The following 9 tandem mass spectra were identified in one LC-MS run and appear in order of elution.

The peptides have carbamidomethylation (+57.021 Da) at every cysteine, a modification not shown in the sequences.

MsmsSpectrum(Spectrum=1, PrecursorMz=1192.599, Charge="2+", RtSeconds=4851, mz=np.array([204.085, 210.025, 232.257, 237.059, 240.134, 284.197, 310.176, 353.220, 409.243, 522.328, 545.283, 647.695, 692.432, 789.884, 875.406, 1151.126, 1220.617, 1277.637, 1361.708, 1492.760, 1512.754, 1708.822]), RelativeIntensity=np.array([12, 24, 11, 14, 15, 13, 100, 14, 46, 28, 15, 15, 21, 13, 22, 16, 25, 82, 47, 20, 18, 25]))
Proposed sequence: VAFSASLSESKGPNSDDGILVYK
How sure: probable
Molecular formula: C105H166N26O37
Bond coverage: 9 of 22
Order not fixed by the main ion series: V1-L7, S8-E9, S10-K11, P13-D17, Y22-K23
Labelled peaks: internal GIL = 284.197, y2 = 310.176, y3 = 409.243, y4 = 522.328, b11-H2O++ = 545.283, y6 = 692.432, b18++ = 875.406, y11 = 1220.617, y12 = 1277.637, y14 = 1492.760, y16 = 1708.822

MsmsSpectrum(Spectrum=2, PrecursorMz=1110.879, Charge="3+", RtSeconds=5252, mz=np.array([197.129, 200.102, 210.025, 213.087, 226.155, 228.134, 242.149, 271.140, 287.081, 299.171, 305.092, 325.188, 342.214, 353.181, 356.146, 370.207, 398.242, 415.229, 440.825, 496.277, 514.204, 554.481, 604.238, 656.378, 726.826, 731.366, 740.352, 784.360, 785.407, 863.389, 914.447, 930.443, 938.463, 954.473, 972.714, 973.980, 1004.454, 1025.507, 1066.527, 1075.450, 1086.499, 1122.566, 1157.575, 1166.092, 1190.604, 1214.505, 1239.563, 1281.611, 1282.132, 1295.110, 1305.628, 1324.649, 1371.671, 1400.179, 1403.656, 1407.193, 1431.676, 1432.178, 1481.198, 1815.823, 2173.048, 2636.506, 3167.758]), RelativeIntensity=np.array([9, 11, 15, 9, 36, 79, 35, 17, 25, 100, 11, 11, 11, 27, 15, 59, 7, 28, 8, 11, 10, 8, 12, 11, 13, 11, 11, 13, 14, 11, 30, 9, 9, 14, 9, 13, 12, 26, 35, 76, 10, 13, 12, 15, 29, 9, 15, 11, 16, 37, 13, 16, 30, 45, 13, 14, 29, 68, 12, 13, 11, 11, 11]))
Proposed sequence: VQAAVGPM(ox)TESLGQGQGQAAKDYIEELQGNPK
How sure: probable
Molecular formula: C141H228N40O51S
Bond coverage: 12 of 31
Protein's organism: Salmo salar
Order not fixed by the main ion series: V1-Q2, G6-E10, L12-K21, Y23-I24, L27-Q28, G29-K32
Labelled peaks: y2-H2O = 226.155, b2 = 228.134, internal AAV = 242.149, internal QAA = 271.140, b3 = 299.171, internal AVGP = 325.188, a4 = 342.214, b4-NH3 = 353.181, b4 = 370.207, y4 = 415.229, y6 = 656.378, y7 = 785.407, y8 = 914.447, y21++ = 1122.566, y22-NH3++ = 1157.575, y22++ = 1166.092, y10 = 1190.604, y11 = 1305.628, y27++ = 1431.676, y27++ isotope = 1432.178, y28++ = 1481.198

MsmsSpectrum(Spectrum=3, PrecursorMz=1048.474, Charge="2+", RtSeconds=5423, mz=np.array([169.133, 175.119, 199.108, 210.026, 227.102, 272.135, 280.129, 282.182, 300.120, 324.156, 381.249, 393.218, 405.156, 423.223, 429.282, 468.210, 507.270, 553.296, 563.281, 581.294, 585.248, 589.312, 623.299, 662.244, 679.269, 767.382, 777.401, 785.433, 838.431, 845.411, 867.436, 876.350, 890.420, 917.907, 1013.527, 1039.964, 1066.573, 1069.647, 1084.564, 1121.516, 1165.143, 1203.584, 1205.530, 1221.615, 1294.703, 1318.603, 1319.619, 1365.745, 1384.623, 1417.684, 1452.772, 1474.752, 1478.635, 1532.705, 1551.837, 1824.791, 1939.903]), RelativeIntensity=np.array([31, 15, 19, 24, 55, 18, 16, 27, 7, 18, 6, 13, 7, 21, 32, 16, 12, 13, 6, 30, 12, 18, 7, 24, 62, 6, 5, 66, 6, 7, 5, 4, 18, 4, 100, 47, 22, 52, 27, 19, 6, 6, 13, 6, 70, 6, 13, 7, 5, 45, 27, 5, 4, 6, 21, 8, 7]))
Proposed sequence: RDYEDVITEVYYQCSR
How sure: confident
Molecular formula: C90H134N24O32S
Bond coverage: 9 of 15
Protein's organism: Salmo salar
Order not fixed by the main ion series: R1-D2, Y3-E4, T8-E9, Y11-C14
Labelled peaks: y1 = 175.119, b2 = 272.135, y3-NH3 = 405.156, b5-NH3 = 662.244, b5 = 679.269, y6 = 876.350, b14++ = 917.907, precursor-NH3++ = 1039.964, b9 = 1121.516, y9 = 1205.530, y10 = 1318.603, y11 = 1417.684, y12 = 1532.705, y14 = 1824.791

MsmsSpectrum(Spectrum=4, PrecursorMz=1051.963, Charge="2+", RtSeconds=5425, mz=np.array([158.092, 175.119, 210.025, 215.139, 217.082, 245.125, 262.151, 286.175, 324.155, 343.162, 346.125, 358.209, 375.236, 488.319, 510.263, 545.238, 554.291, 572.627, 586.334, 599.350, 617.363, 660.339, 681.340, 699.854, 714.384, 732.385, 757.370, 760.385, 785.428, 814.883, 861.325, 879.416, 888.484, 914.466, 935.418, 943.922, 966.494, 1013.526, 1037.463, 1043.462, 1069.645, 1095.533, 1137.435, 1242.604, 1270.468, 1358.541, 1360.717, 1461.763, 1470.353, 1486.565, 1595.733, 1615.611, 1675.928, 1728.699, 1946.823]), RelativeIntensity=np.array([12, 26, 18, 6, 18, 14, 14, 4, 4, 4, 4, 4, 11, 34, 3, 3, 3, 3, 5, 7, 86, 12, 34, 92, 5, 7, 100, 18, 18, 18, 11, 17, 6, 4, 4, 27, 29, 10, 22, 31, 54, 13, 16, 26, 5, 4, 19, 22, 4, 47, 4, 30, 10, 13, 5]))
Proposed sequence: SEEEDDRFESFDEIISR
How sure: confident
Molecular formula: C88H131N23O37
Bond coverage: 14 of 16
Protein's organism: Salmo salar
Order not fixed by the main ion series: S1-E2, S10-F11
Labelled peaks: y1-NH3 = 158.092, y1 = 175.119, b2 = 217.082, y2-NH3 = 245.125, y2 = 262.151, b3 = 346.125, y3-NH3 = 358.209, y3 = 375.236, y4 = 488.319, y5-H2O = 599.350, y5 = 617.363, y11++ = 699.854, y6-H2O = 714.384, y6 = 732.385, y12++ = 757.370, y13++ = 814.883, b7 = 861.325, y15-NH3++ = 935.418, y15++ = 943.922, y8 = 966.494, y9 = 1095.533, b9 = 1137.435, y10 = 1242.604, b12 = 1486.565, b13 = 1615.611, b14 = 1728.699

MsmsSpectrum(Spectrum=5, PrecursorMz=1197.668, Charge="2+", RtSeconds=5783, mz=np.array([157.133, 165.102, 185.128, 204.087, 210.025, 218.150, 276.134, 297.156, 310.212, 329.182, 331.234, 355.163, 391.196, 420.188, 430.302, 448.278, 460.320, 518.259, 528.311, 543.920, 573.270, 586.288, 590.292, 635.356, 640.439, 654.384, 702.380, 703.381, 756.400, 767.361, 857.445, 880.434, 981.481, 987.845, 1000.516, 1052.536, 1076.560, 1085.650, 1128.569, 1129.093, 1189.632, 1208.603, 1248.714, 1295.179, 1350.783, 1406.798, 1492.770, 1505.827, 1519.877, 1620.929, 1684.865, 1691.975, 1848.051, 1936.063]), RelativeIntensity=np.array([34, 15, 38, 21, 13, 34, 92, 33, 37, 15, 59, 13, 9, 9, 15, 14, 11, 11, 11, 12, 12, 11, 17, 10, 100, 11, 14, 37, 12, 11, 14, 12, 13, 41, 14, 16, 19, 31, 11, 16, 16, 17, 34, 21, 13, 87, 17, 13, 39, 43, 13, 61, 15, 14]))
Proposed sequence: AIFQSGVATLGTYTSKEPLVIAK
How sure: confident
Molecular formula: C110H180N26O33
Bond coverage: 12 of 22
Order not fixed by the main ion series: A1-I2, F3-S5, G6-V7, G11-T12, T14-E17, P18-L19, A22-K23
Labelled peaks: a2 = 157.133, b2 = 185.128, y2 = 218.150, internal FQ = 276.134, internal PLV = 310.212, internal GVAT = 329.182, y3 = 331.234, internal FQSG = 420.188, y4 = 430.302, y6 = 640.439, b7 = 703.381, b8-H2O = 756.400, b9-H2O = 857.445, y10 = 1085.650, y11 = 1248.714, y13 = 1406.798, y14 = 1519.877, y15 = 1620.929, y16 = 1691.975, y18 = 1848.051

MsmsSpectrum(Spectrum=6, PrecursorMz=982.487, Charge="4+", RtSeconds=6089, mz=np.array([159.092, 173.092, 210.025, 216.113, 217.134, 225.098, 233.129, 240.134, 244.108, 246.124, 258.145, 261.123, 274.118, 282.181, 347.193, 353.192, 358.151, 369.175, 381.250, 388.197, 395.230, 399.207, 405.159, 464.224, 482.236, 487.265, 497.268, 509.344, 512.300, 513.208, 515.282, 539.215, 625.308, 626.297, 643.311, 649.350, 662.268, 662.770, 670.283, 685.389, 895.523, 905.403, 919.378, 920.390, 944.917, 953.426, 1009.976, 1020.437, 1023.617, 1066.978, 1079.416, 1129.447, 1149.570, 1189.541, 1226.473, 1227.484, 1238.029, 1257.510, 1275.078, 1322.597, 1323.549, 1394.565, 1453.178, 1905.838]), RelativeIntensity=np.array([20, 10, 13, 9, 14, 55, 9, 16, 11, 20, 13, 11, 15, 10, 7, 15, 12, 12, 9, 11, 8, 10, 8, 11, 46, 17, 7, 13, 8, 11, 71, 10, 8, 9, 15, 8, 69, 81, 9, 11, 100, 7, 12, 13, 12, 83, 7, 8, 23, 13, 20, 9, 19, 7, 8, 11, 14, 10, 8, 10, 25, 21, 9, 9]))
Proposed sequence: SHKEPYYDYAGAFQCLKDGAGDVAFIKPLAVPAAEK
How sure: probable
Molecular formula: C180H268N44O53S
Bond coverage: 10 of 35
Order not fixed by the main ion series: S1-H2, P5-D8, Y9-A24, F25-I26, P28-L29, A30-V31, P32-A33, A34-K36
Labelled peaks: b2 = 225.098, internal PAA = 240.134, y5++ = 258.145, internal PLA = 282.181, y3 = 347.193, b3 = 353.192, internal PAAE = 369.175, internal PLAV = 381.250, b4-H2O = 464.224, b4 = 482.236, y5-H2O = 497.268, y5 = 515.282, internal PYYD = 539.215, y7 = 685.389, y9 = 895.523, b8 = 1020.437, y10 = 1023.617, b24++ = 1322.597

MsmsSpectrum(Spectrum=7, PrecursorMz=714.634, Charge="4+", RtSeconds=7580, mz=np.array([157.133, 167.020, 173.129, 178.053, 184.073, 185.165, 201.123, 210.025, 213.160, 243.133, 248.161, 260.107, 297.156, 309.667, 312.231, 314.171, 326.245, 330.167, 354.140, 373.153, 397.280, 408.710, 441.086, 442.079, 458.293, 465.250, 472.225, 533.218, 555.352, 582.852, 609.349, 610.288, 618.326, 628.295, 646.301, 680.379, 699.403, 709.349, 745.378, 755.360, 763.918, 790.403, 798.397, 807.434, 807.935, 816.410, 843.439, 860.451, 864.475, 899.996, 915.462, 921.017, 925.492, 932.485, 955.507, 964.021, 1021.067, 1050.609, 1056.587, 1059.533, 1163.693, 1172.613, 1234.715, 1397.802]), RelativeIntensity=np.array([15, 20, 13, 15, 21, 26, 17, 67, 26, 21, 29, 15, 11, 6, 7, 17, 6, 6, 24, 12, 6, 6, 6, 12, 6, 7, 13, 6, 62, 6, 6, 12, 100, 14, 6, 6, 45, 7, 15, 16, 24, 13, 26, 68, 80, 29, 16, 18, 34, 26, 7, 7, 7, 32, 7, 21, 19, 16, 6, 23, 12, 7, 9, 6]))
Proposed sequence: STQDTIVALEALSEYALNRPQPPITK
How sure: confident
Molecular formula: C126H207N33O42
Bond coverage: 14 of 25
Protein's organism: Salmo salar
Order not fixed by the main ion series: S1-T5, E10-L12, N18-Q21, P23-I24, T25-K26
Labelled peaks: y2 = 248.161, internal ALE = 314.171, internal DTI = 330.167, internal IVAL = 397.280, y4 = 458.293, b5 = 533.218, y5 = 555.352, y11-NH3++ = 609.349, b6-H2O = 628.295, b6 = 646.301, y12++ = 699.403, b7 = 745.378, y13++ = 763.918, b8-H2O = 798.397, y14++ = 807.434, y14++ isotope = 807.935, b8 = 816.410, y17-NH3++ = 955.507, y17++ = 964.021, y9 = 1050.609, y10 = 1163.693, y11 = 1234.715, y12 = 1397.802

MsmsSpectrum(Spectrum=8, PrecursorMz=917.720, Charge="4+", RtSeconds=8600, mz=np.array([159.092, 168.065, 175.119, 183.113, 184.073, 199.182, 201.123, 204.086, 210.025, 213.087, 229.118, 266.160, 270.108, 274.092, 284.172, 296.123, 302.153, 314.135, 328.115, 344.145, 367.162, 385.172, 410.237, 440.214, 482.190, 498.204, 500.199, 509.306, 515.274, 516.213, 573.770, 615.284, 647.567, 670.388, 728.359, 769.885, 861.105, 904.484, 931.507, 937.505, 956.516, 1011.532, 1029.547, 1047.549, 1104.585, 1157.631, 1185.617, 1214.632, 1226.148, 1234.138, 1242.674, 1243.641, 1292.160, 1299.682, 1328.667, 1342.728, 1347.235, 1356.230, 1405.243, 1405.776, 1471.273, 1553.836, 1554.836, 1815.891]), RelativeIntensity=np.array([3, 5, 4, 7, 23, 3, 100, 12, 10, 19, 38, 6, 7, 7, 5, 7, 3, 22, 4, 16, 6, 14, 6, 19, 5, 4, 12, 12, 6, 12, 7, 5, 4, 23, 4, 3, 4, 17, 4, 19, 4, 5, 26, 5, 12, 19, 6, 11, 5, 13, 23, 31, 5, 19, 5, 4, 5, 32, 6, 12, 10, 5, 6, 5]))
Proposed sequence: DLDPDTAMVLINYIFFRGKWDKPFDATLTHK
How sure: probable
Molecular formula: C171H255N41O47S
Bond coverage: 8 of 30
Protein's organism: Salmo salar
Order not fixed by the main ion series: D1-L2, P4-N12, Y13-I14, F15-D21, P23-D25, A26-T29, H30-K31
Labelled peaks: W immonium = 159.092, a2 = 201.123, b2 = 229.118, y2-H2O = 266.160, y2 = 284.172, internal PDT-H2O = 296.123, internal AMV = 302.153, internal PDT = 314.135, internal DPD = 328.115, b3 = 344.145, internal PDTA = 385.172, y9++ = 515.274, internal PDTAM = 516.213, internal PDTAMV = 615.284, y6 = 670.388, y9-H2O = 1011.532, y17++ = 1047.549, y10 = 1157.631, y19++ = 1185.617, y20-NH3++ = 1234.138

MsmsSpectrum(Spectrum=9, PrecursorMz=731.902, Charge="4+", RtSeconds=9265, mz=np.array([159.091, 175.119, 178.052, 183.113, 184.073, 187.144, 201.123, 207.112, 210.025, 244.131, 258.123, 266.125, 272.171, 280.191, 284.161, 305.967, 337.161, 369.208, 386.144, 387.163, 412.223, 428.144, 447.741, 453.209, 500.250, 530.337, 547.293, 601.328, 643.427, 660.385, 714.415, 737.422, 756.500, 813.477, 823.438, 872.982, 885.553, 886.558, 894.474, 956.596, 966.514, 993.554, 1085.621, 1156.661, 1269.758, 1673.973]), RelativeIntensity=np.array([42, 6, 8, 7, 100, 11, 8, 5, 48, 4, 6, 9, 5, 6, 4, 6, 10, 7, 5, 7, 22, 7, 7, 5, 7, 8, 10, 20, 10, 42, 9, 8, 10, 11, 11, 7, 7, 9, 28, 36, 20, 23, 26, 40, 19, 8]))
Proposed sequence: GHAAPILYAAWAEAGFVKEADLINLRK
How sure: probable
Molecular formula: C136H210N36O36
Bond coverage: 9 of 26
Protein's organism: Salmo salar
Order not fixed by the main ion series: G1-A3, P5-I6, A10-D21, N24-K27
Labelled peaks: W immonium = 159.091, b3 = 266.125, b4 = 337.161, internal WAE = 387.163, b8++ = 412.223, b9++ = 447.741, y4 = 530.337, b6 = 547.293, y5 = 643.427, b7 = 660.385, y12-H2O++ = 714.415, y6 = 756.500, b8 = 823.438, b9 = 894.474

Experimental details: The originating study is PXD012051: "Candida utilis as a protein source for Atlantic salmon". Species: Salmo salar. Experimental condition: material: blood plasma. Digestion enzyme: trypsin. Spectra were acquired on Q Exactive.